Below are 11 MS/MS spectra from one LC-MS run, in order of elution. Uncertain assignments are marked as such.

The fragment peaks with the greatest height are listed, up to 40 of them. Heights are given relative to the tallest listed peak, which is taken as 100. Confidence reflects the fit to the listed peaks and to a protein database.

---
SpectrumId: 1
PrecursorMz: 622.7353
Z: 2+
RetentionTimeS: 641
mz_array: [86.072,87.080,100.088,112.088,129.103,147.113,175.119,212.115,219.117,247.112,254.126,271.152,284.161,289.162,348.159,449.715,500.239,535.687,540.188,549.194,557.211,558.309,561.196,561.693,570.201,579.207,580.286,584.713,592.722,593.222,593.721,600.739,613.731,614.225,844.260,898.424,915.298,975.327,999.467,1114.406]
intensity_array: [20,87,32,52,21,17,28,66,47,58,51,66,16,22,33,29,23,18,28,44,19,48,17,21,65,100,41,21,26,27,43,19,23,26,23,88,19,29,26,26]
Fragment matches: 175.12: y1 +R; 289.16: y3 +GG; 580.29: y5 +YQ; 348.16: y6²⁺ +D; 271.15: b2 +NR; 254.13: b2-NH3; 613.73: precursor-H2O²⁺; 614.23: precursor-NH3²⁺; 112.09: imm R-NH3
Putative peptide: NRPEDYQGGR + an iron(III) ion in place of three protons (+52.911 Da) (site open)
Probability correct: 0.90

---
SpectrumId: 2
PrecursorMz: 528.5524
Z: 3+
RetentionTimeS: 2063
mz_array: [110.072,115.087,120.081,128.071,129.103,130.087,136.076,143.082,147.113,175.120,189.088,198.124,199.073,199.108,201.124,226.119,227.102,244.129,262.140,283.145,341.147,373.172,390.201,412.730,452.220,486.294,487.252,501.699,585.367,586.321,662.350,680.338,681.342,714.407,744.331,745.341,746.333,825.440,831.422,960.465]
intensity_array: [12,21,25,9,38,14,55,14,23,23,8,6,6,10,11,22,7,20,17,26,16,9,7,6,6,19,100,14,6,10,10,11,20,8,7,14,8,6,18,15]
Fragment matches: 147.11: y1 +K; 262.14: y2 +D; 390.20: y3 +Q; 487.25: y4 +P; 244.13: y4²⁺; 586.32: y5 +V; 143.08: b2 +AA; 129.10: y1-H2O; 130.09: y1-NH3; 373.17: y3-NH3; 115.09: a2; 341.15: int PQD
Putative peptide: AALSASEGEEVPQDK with an iron(III) ion in place of three protons (+52.911 Da); the site is not settled
Probability correct: 0.40

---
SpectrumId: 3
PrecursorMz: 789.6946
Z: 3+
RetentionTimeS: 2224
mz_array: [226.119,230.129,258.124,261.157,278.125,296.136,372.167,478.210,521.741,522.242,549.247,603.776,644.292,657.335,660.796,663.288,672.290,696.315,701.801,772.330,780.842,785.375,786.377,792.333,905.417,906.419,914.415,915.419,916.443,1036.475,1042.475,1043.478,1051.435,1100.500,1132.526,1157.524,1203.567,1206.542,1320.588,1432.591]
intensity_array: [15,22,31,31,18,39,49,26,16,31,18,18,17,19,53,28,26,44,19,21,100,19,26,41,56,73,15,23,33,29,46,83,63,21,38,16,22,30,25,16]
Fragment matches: 657.34: y6; 916.44: y9 +STA; 1132.53: y11 +SE; 1203.57: y12 +A; 1036.48: y20²⁺; 296.14: b3 +SAH; 1051.44: b10; 914.42: y18-H2O²⁺; 278.13: b3-H2O
Putative peptide: SAHPEEGDLDLASESTAHAQSSK
Probability correct: 0.90
PTMs: none
Elemental formula: C96H151N29O41
Theoretical neutral mass: 2366.0622 Da
Precursor error: -0.1 ppm
Explained intensity: 21%

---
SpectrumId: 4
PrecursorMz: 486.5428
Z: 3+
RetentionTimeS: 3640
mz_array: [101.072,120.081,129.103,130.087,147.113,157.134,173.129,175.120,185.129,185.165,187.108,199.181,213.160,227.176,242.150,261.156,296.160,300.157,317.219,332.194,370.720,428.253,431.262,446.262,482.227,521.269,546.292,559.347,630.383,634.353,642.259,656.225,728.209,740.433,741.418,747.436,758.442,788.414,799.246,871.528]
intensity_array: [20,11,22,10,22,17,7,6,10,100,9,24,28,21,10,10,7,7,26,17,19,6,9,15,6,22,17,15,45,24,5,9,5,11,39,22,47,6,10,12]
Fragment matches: 147.11: y1 +K; 261.16: y2 +N; 332.19: y3 +A; 431.26: y4 +V; 546.29: y5 +D; 185.13: b2 +LA; 728.21: b6; 799.25: b7 +A; 129.10: y1-H2O; 130.09: y1-NH3; 157.13: a2
Putative peptide: LAPDYDALDVANK and an iron(III) ion in place of three protons (+52.911 Da), position not fixed by the fragments
Probability correct: 0.90

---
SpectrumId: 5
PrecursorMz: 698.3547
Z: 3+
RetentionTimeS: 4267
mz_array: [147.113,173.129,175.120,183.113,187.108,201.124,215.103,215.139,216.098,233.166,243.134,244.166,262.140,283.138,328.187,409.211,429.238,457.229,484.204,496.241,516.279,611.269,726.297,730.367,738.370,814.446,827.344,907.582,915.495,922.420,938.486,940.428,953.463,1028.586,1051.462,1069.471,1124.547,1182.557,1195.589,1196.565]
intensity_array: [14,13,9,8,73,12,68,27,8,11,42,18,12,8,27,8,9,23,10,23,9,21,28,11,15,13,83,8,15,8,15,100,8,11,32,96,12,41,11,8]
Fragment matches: 147.11: y1 +K; 244.17: y2 +P; 516.28: y5 +SGQ; 814.45: y8 +GLQ; 915.50: y9 +T; 1028.59: y10 +L; 938.49: y18²⁺
Putative peptide: ESTTTPGQYVLTGLQSGQPK picked at isotope +1
Probability correct: 0.85
PTMs: none
Elemental formula: C90H146N24O33
Theoretical neutral mass: 2091.0484 Da
Explained intensity: 10%

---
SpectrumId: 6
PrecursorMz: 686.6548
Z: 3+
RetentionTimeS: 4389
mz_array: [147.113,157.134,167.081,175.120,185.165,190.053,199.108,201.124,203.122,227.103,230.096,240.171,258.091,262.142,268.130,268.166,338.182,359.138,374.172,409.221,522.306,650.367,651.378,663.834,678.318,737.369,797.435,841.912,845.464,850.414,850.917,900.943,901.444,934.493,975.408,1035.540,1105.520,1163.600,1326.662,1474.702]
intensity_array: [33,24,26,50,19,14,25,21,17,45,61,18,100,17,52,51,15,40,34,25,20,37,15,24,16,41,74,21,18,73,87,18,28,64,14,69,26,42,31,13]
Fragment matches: 175.12: y1 +R; 338.18: y2 +Y; 409.22: y3 +A; 522.31: y4 +L; 650.37: y5 +Q; 797.44: y6 +F; 934.49: y7 +H; 1035.54: y8 +T; 1163.60: y9 +Q; 1326.66: y10 +Y; 663.83: y10²⁺; 737.37: y11²⁺ +F; 850.41: y13²⁺ +PE; 900.94: y14²⁺ +T; 258.09: b2 +PC[Carbamidomethyl]; 359.14: b3 +T; 841.91: y13-NH3²⁺; 230.10: a2; 199.11: int TP; 227.10: int PE; 374.17: int PEF; 850.92: y13²⁺+i; 901.44: y14²⁺+i
Putative peptide: PC[Carbamidomethyl]TPEFYQTHFQLAYR
Probability correct: 0.99
PTMs: carbamidomethylation on C2
Elemental formula: C95H132N24O26S
Theoretical neutral mass: 2056.9465 Da
Precursor error: -1.9 ppm
Explained intensity: 72%

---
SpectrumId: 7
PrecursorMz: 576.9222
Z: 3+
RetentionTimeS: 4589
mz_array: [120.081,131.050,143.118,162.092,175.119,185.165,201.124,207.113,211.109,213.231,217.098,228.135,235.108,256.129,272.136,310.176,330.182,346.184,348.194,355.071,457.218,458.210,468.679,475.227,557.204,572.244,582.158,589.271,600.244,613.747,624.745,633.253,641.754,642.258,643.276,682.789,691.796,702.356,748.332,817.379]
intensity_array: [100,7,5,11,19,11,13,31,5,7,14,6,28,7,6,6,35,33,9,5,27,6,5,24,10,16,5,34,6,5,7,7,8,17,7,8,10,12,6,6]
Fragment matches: no ion series assigned
Putative peptide: none found

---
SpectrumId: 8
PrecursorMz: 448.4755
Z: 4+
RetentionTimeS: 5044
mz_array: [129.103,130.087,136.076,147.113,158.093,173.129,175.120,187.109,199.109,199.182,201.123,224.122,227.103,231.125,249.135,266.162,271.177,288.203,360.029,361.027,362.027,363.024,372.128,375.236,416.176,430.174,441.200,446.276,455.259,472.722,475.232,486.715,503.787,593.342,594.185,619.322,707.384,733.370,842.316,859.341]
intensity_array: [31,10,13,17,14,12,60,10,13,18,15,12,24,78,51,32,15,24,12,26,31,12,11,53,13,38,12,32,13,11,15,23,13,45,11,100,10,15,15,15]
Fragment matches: 175.12: y1 +R; 288.20: y2 +L; 375.24: y3 +S; 446.28: y4 +A; 593.34: y5 +F; 707.38: y6 +N; 266.16: b2 +KH; 158.09: y1-NH3; 271.18: y2-NH3; 249.14: b2-NH3; 475.23: b4-NH3
Putative peptide: KHPEVDVLINFASLR with an iron(III) ion in place of three protons (+52.911 Da) (unlocalised)
Probability correct: 0.90

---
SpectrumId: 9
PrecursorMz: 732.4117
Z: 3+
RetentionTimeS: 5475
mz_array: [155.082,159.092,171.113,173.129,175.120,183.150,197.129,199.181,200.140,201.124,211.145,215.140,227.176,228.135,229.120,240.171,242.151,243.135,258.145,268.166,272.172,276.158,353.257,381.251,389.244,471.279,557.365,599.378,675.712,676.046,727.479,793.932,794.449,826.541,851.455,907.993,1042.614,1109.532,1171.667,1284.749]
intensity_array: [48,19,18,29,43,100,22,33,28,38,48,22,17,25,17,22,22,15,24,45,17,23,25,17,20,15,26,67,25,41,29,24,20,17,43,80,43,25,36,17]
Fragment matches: 276.16: y2 +EK; 389.24: y3 +L; 599.38: y5 +PI; 727.48: y6 +K; 826.54: y7 +V; 1042.61: y9 +SE; 1171.67: y10 +Q[Deamidated]; 1284.75: y11 +L; 793.93: y14²⁺ +NST; 851.46: y15²⁺ +D; 907.99: y16²⁺ +L; 675.71: y18³⁺ +PI; 171.11: b2 +IG; 268.17: b3 +P; 381.25: b4 +I; 258.15: y2-H2O; 240.17: a3; 353.26: a4; 155.08: int GP; 183.15: int PI-CO; 197.13: int TL-H2O; 199.18: int IL-CO; 201.12: int LD-CO; 211.15: int PI; 215.14: int TL; 227.18: int IL; 229.12: int LD; 243.14: int LQ[Deamidated]; 676.05: y18³⁺+i
Putative peptide: IGPILDNSTLQ[Deamidated]SEVKPILEK
Probability correct: 0.98
PTMs: deamidation on Q11
Elemental formula: C98H167N23O33
Theoretical neutral mass: 2194.2097 Da
Precursor error: +1.6 ppm
Explained intensity: 78%

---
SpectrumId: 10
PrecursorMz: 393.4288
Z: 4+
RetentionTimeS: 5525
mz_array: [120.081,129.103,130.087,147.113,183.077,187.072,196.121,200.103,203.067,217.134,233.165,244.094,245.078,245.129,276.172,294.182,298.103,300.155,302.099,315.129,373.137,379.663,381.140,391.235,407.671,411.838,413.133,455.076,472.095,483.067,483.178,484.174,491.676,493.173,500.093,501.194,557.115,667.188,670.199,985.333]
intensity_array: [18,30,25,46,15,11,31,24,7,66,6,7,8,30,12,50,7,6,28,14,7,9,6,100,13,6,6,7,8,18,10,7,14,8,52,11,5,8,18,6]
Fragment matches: 147.11: y1 +K; 294.18: y2 +F; 391.24: y3 +P; 196.12: y3²⁺; 200.10: b2 +AQ; 315.13: b3 +D; 667.19: b6 +E[Cation:Fe]GL; 129.10: y1-H2O; 130.09: y1-NH3; 276.17: y2-H2O; 183.08: b2-NH3; 298.10: b3-NH3; 203.07: int SD; 217.13: int PF-CO; 244.09: int QD; 245.13: int PF; 483.07: int QDE[Cation:Fe]G; 120.08: imm F
Putative peptide: AQDEGLLSDVVPFK with an iron(III) ion in place of three protons (+52.911 Da); the site is not settled
Probability correct: 0.40

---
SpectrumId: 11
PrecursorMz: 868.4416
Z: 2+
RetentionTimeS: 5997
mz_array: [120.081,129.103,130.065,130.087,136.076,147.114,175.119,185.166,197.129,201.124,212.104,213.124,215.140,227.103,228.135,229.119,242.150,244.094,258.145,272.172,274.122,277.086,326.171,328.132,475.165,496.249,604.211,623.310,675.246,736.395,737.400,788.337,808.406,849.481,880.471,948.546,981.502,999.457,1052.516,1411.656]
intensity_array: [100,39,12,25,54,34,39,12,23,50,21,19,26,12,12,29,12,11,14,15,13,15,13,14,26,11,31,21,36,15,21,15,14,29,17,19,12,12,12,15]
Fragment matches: 147.11: y1 +K; 623.31: y5; 736.40: y6 +I; 849.48: y7 +L; 948.55: y8 +V; 328.13: b3 +C[Pyro-carbamidomethyl]AL; 475.17: b4 +M[Oxidation]; 604.21: b5 +E; 675.25: b6 +A; 788.34: b7 +L; 129.10: y1-H2O; 130.09: y1-NH3; 120.08: imm F
Putative peptide: C[Pyro-carbamidomethyl]ALM[Oxidation]EALVLISNQFK
Probability correct: 0.70

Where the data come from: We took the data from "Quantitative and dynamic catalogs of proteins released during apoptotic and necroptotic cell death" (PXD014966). Sample: Homo sapiens. The study maps proteins released by human myeloid cells undergoing TNF-induced apoptosis or necroptosis using label-free proteomics in time-course experiments. These runs are total proteomes of cells treated with vehicle, a caspase inhibitor, or TNF plus a SMAC mimetic for 1 to 7 hours. Experimental condition: time: 7 h; method: label-free. The proteins were cleaved with trypsin. Fragmentation mode: HCD.